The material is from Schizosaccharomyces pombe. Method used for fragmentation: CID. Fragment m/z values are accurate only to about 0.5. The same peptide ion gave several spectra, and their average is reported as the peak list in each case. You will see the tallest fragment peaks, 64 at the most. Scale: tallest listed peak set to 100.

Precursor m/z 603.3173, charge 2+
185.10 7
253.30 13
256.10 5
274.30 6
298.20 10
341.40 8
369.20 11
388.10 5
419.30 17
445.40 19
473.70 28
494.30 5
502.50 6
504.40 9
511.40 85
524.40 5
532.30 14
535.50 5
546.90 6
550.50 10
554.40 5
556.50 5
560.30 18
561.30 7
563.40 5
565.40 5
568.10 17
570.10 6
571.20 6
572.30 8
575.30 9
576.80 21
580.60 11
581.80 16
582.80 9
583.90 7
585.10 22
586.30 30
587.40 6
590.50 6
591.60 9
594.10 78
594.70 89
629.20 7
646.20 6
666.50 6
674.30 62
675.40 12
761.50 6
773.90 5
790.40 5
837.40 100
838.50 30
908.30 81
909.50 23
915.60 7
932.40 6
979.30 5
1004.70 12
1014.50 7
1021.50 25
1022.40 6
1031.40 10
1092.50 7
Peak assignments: y2 at 274.30; y3 at 388.10; y5 at 560.30; y6 at 674.30; y7 at 837.40; y7 2+ at 419.30; y8 at 908.30; y9 at 1021.50; y9 2+ at 511.40; y10 at 1092.50; y10 2+ at 546.90; b2 at 185.10; b3 at 298.20; b4 at 369.20; b5 at 532.30; b6 at 646.20; b7 at 761.50; b9 at 932.40; b10 at 1031.40; y2-H2O at 256.10; b10-NH3 at 1014.50; a8 at 790.40; prec-H2O 2+ at 594.70; y5 isotope at 561.30; y6 isotope at 675.40; y7 isotope at 838.50; y9 isotope at 1022.40
Proposed peptides:
1) IAIAYNDGNVR: very strong, 99%
Protein match: Uncharacterized WD repeat-containing protein C1773.01 (SPBC1773.01, O94560)
Order taken from the database: none